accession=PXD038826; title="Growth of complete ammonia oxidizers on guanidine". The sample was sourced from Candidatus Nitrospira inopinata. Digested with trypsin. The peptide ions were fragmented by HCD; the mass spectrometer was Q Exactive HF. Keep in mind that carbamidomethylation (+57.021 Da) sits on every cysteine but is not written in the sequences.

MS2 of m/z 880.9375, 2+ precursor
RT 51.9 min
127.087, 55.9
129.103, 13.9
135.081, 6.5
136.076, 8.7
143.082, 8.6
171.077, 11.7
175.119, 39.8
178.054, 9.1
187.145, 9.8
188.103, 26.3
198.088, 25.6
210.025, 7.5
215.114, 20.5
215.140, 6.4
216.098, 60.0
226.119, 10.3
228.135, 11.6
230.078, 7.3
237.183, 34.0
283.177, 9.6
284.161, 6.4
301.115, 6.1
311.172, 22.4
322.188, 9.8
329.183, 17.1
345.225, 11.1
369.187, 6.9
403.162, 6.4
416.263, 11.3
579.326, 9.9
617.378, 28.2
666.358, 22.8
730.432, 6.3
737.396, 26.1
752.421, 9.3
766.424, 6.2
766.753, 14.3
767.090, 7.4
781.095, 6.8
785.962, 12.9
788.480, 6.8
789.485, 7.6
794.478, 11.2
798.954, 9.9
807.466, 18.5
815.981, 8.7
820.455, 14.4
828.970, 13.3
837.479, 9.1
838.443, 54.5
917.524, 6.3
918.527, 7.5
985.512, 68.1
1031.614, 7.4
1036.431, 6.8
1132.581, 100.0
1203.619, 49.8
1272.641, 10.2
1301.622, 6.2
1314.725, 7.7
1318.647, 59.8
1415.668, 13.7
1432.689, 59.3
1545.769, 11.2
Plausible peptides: {"NTLNN[Deamidated]AFFTASYAGLR": "99%"}
Precursor mass error: +4.3 ppm; Matched intensity: 62%; Backbone bonds with an ion: 13 of 15; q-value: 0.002
Explained peaks: 136.076 immonium Y, 175.119 y1, 187.145 int(TL-CO), 188.103 a2, 198.088 b2-H2O, 215.140 int(TL), 216.098 b2, 228.135 int(LN), 230.078 int(NN[Deamidated]), 301.115 int(NN[Deamidated]A), 311.172 b3-H2O, 329.183 b3, 345.225 y3, 416.263 y4, 579.326 y5, 666.358 y6, 737.396 y7, 838.443 y8, 985.512 y9, 1132.581 y10, 1203.619 y11, 1301.622 y12-NH3, 1318.647 y12, 1415.668 y13-NH3, 1432.689 y13, 1545.769 y14